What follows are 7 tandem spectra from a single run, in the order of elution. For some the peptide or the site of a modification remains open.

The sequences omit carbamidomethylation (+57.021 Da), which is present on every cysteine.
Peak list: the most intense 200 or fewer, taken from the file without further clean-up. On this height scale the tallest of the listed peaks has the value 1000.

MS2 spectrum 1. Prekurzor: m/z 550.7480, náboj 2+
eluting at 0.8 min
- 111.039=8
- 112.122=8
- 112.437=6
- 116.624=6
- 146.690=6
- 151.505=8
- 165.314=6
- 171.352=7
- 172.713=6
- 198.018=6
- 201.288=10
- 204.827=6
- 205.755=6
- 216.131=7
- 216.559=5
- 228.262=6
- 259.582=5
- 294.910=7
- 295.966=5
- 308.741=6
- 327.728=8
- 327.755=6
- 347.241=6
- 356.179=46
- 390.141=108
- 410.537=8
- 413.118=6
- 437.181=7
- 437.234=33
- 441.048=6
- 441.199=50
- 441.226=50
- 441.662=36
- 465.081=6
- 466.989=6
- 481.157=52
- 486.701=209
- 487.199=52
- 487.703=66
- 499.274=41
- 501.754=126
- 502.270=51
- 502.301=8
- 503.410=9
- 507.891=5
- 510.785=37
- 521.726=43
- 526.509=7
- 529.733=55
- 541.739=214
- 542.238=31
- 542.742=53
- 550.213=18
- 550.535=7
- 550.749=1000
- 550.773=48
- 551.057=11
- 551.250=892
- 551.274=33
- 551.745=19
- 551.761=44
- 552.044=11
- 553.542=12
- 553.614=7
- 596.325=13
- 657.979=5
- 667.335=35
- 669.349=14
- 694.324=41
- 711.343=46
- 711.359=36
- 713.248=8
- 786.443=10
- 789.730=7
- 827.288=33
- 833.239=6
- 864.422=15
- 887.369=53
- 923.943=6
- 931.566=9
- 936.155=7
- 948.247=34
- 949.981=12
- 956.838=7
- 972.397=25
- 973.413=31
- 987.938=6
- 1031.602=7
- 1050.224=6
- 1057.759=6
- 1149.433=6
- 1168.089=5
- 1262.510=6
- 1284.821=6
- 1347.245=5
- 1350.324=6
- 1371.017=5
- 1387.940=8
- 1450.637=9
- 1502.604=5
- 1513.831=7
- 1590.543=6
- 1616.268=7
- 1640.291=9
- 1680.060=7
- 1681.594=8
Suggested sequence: RGERPDY(ph)K (fairly high)
Modifications: phosphorylation on Y7
Elemental formula: C43H70N15O17P
Neutral mass: 1099.481 Da
Order taken from the database: R1-G2, E3-R4, Y7-K8
Assigned peaks: b6++ at 356.18, y2 at 390.14, b4 at 499.27, parent-H3PO4++ at 501.75, parent-H2O++ at 541.74, parent-H2O++ 13C at 542.24, parent++ at 550.75, parent++ 13C at 551.25, b5 at 596.33, b6-NH3 at 694.32, b6 at 711.36, y6 at 887.37

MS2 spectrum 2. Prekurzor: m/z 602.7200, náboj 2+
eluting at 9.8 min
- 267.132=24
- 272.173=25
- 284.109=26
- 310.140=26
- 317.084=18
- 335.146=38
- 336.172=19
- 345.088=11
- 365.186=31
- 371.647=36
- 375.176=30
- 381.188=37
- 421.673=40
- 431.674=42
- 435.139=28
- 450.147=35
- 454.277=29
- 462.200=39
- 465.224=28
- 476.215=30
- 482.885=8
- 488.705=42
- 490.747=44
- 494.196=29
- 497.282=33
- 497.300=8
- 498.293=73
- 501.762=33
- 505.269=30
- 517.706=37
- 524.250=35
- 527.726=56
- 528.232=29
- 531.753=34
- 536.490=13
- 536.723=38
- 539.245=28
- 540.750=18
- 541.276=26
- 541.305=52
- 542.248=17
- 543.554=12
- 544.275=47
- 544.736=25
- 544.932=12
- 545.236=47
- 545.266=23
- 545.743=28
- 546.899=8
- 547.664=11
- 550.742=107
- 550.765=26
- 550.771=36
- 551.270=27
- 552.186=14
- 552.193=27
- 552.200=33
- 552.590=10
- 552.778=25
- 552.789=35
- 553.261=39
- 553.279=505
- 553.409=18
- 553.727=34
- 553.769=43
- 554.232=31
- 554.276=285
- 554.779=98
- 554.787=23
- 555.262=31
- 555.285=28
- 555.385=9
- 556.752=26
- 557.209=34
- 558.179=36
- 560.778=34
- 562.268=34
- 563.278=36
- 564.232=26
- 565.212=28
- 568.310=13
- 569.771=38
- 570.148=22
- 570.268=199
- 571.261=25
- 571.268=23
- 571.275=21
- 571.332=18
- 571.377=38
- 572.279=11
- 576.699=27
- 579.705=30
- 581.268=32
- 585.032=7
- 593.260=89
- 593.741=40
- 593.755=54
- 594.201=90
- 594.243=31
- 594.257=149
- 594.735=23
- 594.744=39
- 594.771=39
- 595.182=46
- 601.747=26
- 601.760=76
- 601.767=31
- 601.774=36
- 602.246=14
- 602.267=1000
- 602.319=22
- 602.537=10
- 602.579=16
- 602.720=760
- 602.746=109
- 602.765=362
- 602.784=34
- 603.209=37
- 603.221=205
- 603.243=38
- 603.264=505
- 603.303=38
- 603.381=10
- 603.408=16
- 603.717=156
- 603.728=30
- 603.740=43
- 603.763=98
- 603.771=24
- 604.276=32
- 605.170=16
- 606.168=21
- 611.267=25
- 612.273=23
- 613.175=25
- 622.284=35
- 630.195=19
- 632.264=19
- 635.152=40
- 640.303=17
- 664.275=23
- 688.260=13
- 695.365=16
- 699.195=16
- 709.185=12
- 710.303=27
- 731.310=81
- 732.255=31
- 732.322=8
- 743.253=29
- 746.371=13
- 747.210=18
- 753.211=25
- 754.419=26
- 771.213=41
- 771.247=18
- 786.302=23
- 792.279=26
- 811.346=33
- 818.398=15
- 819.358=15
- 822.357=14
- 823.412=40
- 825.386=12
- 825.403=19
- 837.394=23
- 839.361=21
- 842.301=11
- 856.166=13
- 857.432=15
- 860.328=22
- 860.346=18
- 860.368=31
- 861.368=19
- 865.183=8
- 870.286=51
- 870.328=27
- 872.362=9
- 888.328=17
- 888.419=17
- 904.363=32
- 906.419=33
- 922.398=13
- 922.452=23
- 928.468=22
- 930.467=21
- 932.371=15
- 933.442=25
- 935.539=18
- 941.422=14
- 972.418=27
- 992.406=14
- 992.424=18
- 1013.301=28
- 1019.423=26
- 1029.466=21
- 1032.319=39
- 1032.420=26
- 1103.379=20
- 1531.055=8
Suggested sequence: TY(ph)ECHVCR (fairly high)
Modifications: phosphorylation on Y2
Elemental formula: C45H70N15O18PS2
Neutral mass: 1203.425 Da
Order taken from the database: C4-H5, C7-R8
Assigned peaks: a2 at 317.08, y2 at 335.15, b2 at 345.09, y6-H2O++ at 421.67, y7++ at 552.19, parent-H3PO4++ at 553.73, parent-H3PO4++ 13C at 554.23, parent-NH3++ at 594.20, parent++ at 602.72, y5 at 731.31, b5-H2O at 753.21, b5 at 771.21, y6 at 860.35, b6 at 870.29, y7 at 1103.38

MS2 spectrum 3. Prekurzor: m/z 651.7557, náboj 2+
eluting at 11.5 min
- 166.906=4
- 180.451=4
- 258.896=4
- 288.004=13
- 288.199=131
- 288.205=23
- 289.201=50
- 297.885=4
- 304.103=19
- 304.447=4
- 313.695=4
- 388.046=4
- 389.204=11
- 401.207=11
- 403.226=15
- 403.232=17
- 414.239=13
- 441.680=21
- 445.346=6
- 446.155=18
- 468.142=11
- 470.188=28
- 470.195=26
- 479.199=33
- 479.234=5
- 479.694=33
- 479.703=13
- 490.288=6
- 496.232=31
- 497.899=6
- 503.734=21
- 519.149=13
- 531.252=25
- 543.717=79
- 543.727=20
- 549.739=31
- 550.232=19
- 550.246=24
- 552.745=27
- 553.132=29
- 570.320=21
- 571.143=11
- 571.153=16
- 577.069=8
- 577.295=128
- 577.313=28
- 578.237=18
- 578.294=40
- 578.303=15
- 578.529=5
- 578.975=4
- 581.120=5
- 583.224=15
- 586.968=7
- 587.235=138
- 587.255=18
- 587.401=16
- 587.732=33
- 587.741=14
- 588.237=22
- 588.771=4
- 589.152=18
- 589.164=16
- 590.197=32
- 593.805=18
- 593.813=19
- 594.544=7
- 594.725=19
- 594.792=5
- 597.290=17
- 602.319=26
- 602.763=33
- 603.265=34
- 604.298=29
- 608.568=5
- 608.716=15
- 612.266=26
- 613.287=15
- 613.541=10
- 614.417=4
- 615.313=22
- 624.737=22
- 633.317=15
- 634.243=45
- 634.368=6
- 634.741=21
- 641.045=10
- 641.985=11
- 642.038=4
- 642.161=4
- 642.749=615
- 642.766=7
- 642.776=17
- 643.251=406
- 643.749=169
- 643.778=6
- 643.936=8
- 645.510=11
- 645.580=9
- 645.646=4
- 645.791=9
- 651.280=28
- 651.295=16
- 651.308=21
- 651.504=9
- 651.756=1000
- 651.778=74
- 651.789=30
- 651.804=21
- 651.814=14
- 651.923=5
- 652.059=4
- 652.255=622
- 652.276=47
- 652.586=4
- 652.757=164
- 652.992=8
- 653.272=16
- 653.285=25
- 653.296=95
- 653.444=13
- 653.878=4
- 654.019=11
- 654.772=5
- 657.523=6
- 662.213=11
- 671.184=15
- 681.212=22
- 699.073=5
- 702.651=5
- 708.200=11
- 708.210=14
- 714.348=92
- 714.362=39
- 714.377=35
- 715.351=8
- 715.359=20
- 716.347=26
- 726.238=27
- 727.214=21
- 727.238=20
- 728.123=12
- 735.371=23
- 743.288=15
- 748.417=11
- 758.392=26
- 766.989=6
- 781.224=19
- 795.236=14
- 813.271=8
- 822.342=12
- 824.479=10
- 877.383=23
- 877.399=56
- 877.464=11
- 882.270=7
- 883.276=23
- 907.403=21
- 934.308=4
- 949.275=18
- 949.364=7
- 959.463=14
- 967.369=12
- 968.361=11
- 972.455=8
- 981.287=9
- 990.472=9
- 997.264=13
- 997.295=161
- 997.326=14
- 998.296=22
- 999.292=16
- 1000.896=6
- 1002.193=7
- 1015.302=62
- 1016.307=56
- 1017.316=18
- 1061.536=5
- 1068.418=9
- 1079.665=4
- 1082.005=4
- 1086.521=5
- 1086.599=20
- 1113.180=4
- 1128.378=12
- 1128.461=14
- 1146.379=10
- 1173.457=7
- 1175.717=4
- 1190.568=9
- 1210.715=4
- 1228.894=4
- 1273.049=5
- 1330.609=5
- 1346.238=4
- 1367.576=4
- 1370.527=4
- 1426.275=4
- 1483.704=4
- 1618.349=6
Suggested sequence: ESEY(ph)HSSDLR (high)
Modifications: phosphorylation on Y4
Elemental formula: C50H76N15O24P
Neutral mass: 1301.497 Da
Order taken from the database: none
Assigned peaks: y2 at 288.21, y3 at 403.23, y7-H2O++ at 470.19, y7++ at 479.20, y7++ 13C at 479.70, y8++ at 543.72, b4-H2O at 571.14, y5 at 577.30, y9-H2O++ at 578.24, y5 13C at 578.29, y9++ at 587.24, y9++ 13C at 587.73, y9++ 13C2 at 588.24, b4 at 589.15, parent-H3PO4++ at 602.76, parent-H3PO4++ 13C at 603.27, parent-H2O++ at 642.75, parent-H2O++ 13C at 643.25, parent-H2O++ 13C2 at 643.75, parent++ at 651.76, b5-H2O at 708.20, y6 at 714.35, y6 13C at 715.35, b6-H2O at 795.24, b7-H2O at 882.27, b8-H2O at 997.30, b8-H2O 13C at 998.30, b8-H2O 13C2 at 999.29, b8 at 1015.30, b8 13C at 1016.31, b8 13C2 at 1017.32, y8-H2O at 1068.42, b9 at 1128.38, y9 at 1173.46

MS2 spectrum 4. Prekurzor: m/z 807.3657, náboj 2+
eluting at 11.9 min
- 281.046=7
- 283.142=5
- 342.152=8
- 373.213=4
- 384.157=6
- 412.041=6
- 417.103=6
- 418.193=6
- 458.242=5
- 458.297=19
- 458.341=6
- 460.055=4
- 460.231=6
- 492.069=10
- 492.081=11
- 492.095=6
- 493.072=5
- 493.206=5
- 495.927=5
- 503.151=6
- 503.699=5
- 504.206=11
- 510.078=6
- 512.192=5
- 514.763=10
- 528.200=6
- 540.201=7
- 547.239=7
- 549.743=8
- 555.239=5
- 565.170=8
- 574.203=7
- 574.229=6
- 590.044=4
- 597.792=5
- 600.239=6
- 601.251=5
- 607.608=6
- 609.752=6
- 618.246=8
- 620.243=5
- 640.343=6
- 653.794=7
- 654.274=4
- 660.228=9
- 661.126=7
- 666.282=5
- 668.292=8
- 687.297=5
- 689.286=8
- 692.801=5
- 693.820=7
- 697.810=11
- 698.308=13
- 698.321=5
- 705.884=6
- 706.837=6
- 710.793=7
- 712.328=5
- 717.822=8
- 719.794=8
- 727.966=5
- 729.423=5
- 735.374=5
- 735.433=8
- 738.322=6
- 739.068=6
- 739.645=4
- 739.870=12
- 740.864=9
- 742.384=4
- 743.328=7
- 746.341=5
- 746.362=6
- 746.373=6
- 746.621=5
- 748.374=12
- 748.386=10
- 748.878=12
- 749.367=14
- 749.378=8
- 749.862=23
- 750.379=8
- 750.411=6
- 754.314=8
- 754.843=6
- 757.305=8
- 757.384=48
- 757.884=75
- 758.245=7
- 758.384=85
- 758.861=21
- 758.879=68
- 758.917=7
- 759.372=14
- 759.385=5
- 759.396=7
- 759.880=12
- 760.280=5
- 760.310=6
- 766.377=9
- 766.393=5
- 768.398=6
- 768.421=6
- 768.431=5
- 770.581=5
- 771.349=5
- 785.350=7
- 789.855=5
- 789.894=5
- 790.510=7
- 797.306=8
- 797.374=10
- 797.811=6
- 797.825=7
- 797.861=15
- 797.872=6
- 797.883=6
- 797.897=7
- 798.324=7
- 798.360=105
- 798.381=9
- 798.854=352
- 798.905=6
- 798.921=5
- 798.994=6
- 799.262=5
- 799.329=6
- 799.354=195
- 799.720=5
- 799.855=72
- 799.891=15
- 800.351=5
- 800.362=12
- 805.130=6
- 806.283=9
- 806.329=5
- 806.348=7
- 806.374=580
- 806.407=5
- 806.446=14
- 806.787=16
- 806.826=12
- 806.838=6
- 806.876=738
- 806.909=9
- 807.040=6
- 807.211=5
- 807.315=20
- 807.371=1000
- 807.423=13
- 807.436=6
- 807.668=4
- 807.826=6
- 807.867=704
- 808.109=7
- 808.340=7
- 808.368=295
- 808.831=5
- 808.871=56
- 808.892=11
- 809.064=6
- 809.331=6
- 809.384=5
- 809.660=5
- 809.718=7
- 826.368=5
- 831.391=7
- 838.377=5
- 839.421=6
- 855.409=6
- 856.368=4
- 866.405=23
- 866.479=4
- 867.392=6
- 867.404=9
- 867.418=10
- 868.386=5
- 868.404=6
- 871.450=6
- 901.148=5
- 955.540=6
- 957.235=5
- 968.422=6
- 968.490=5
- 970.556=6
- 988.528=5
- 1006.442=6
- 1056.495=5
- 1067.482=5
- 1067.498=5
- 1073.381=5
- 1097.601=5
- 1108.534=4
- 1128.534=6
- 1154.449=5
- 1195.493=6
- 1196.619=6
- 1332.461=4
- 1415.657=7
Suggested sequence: QTETSVNASRS(ph)PEK (medium); else QTETSVNAS(ph)RSPEK (very low)
These differ only in where the modification sits.
Neutral mass: 1612.717 Da
Assigned peaks, taking the likeliest candidate: y3 at 373.21, y4 at 540.20, b5 at 547.24, y12++ at 692.80, y13++ at 743.33, parent-H3PO4++ at 758.38, parent-H3PO4++ 13C at 758.88, parent-H3PO4++ 13C2 at 759.39, parent-H2O++ at 798.36, parent-NH3++ at 798.85, b8 at 831.39, y8 at 968.42, b10-H2O at 1056.50, y9 at 1067.48

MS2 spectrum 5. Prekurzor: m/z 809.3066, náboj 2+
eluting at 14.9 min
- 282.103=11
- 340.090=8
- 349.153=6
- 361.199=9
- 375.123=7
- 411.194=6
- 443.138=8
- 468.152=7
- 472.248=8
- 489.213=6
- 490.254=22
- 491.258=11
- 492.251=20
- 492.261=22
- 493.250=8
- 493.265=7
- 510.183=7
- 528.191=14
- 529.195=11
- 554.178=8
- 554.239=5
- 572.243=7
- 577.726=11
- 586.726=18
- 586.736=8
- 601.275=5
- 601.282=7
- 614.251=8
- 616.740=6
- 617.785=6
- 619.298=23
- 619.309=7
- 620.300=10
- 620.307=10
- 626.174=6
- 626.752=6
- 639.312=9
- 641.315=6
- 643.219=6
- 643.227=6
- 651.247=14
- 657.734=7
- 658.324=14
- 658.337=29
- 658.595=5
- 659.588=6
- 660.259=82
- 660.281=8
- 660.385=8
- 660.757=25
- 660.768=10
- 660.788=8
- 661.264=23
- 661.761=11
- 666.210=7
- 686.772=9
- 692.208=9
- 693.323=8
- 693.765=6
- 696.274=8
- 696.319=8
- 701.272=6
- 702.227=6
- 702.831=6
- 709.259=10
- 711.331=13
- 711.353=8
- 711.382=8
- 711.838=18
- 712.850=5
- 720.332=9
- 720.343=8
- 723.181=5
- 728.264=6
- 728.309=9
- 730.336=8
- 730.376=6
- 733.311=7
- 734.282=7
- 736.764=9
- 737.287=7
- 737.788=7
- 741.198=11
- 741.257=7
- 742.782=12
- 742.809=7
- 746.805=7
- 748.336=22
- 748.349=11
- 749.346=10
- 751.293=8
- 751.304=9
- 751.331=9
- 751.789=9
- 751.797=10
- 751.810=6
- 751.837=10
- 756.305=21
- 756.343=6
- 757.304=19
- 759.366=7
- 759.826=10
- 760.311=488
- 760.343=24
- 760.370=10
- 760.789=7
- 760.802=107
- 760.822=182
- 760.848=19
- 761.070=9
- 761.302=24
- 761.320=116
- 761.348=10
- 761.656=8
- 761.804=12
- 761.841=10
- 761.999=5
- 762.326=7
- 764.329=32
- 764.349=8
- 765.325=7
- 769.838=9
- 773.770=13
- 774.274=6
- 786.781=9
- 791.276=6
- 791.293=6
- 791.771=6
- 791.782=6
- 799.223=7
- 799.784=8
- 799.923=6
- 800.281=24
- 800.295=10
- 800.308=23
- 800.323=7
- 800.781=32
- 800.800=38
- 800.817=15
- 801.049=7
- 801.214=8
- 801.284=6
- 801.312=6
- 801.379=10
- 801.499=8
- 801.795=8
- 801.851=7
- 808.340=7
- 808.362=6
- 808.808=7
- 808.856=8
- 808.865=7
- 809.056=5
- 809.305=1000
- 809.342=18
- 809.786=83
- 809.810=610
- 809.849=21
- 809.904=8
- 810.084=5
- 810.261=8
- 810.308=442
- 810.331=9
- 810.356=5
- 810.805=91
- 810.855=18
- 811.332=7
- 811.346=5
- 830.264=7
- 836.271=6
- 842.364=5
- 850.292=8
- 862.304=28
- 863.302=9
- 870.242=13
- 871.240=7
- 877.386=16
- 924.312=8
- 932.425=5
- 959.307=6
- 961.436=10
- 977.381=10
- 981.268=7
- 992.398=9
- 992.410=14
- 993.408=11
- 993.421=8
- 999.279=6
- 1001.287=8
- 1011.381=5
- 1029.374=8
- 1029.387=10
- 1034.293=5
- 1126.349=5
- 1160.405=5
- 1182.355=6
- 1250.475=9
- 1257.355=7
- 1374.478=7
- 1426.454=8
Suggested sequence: SGSYSGRS(ph)PS(ph)PYGR (very low); else SGS(ph)YSGRSPS(ph)PYGR (very low); else SGSYS(ph)GRSPS(ph)PYGR (very low); else SGSY(ph)SGRSPS(ph)PYGR (very low)
These differ only in where the modification sits.
Neutral mass: 1616.599 Da
Assigned peaks, taking the likeliest candidate: y4 at 492.26, y4 13C at 493.27, y6-H3PO4 at 658.34, y11++ at 693.77, y12-H2O++ at 728.26, y12++ at 737.29, y12++ 13C at 737.79, y6 at 756.31, y6 13C at 757.30, parent-H3PO4++ at 760.31, b8-H3PO4 at 764.33, b8-H3PO4 13C at 765.33, parent-H2O++ at 800.31, parent-NH3++ at 800.80, parent++ at 809.31, parent++ 13C at 809.81, b8 at 862.30, b8 13C at 863.30, b10 at 1126.35, b13-NH3 at 1426.45

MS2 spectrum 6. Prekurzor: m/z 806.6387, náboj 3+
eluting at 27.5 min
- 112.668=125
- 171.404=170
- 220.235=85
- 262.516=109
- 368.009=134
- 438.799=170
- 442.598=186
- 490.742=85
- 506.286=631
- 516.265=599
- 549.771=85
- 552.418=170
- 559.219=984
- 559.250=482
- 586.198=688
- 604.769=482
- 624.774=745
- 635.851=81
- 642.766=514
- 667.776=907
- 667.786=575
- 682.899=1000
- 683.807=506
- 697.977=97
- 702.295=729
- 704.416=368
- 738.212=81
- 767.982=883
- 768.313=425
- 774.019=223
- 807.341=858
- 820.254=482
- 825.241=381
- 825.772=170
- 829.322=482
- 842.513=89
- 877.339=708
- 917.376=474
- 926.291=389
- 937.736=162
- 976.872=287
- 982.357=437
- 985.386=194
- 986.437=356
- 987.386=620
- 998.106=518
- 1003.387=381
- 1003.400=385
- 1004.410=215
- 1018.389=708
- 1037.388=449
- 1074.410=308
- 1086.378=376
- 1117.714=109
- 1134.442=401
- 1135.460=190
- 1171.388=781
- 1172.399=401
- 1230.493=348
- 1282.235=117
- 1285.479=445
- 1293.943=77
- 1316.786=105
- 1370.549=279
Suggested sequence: RDDIEDGDSMISSATSDT(ph)GS(ph)AK (medium); else RDDIEDGDSMISSATS(ph)DTGS(ph)AK (very low); else RDDIEDGDSMISSATS(ph)DT(ph)GSAK (very low)
These differ only in where the modification sits.
Neutral mass: 2416.894 Da
Assigned peaks, taking the likeliest candidate: y11++ at 586.20, b12++ at 667.78, b13-H2O++ at 702.30, y6 at 738.21, y7 at 825.24, y8 at 926.29, b9-H2O at 985.39, b9 at 1003.40, b9 13C at 1004.41, b10 at 1134.44, y11 at 1171.39, y11 13C at 1172.40, b11-NH3 at 1230.49

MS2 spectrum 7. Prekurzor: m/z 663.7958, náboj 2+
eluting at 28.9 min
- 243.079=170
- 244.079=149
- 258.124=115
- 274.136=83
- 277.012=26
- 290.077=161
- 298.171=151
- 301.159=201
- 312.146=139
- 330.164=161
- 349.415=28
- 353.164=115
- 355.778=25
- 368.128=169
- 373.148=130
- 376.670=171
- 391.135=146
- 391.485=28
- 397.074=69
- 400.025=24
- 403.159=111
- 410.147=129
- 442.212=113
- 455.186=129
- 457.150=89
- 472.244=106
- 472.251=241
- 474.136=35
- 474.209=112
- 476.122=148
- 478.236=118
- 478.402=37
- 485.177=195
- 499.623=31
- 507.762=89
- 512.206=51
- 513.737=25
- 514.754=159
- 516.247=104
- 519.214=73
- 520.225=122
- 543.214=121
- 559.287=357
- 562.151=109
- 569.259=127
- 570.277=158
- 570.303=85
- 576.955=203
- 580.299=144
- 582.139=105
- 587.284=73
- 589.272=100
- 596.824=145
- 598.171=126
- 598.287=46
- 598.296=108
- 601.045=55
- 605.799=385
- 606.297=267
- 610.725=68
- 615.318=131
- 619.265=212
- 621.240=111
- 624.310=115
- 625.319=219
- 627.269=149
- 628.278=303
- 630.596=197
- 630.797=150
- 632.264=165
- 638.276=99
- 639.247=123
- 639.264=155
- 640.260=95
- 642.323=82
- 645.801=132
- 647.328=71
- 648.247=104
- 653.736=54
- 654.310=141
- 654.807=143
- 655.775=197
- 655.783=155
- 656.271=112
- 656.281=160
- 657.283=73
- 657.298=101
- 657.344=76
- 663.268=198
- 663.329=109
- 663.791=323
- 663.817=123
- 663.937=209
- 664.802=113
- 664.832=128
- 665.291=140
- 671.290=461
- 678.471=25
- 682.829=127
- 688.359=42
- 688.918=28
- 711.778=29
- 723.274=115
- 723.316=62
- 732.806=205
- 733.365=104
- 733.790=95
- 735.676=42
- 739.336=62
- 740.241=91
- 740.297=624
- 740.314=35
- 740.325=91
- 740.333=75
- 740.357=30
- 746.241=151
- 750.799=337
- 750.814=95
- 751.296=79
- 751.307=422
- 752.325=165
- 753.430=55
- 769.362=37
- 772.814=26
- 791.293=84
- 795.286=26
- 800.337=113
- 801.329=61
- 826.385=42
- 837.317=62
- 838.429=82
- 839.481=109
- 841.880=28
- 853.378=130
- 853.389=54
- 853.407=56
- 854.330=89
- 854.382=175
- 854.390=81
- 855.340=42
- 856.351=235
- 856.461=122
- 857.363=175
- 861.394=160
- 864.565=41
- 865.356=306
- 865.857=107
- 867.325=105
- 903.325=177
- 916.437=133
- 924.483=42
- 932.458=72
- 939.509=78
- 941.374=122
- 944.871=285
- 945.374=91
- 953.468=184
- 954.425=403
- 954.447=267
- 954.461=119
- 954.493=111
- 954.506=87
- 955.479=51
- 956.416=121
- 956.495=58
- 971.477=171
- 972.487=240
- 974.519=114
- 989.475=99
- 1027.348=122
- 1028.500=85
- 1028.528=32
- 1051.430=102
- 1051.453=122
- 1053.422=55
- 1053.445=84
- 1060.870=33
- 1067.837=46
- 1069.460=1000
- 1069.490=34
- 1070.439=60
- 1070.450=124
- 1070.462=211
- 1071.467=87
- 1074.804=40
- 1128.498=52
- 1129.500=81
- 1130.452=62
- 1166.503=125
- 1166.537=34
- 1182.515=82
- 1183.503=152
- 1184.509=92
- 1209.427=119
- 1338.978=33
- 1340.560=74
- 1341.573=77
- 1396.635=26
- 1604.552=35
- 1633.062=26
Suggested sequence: AWDTLTS(ph)PNNK (fairly high)
Modifications: phosphorylation on S7
Elemental formula: C54H84N15O22P
Neutral mass: 1325.577 Da
Order taken from the database: P8-K11
Assigned peaks: b2 at 258.12, internal DTL at 330.16, b3 at 373.15, internal WDT at 403.16, y4 at 472.25, internal WDTL at 516.25, a5 at 559.29, b5 at 587.28, y10-H2O++ at 619.27, y5-H2O at 621.24, y10++ at 628.28, y5 at 639.25, y6-H3PO4 at 642.32, parent++ at 663.79, y6-NH3 at 723.27, y6 at 740.30, b7-H2O at 837.32, y7 at 853.38, y8-H3PO4 at 856.46, y8 at 954.43, y9-H3PO4 at 971.48, y9-H2O at 1051.45, y9 at 1069.46

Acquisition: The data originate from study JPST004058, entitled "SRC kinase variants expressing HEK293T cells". Source species: Homo sapiens. Recorded for this sample: strain: HEK293T; material: cell lysate; extract: TiO2 phosphopeptide enrichment. The digesting enzyme was trypsin.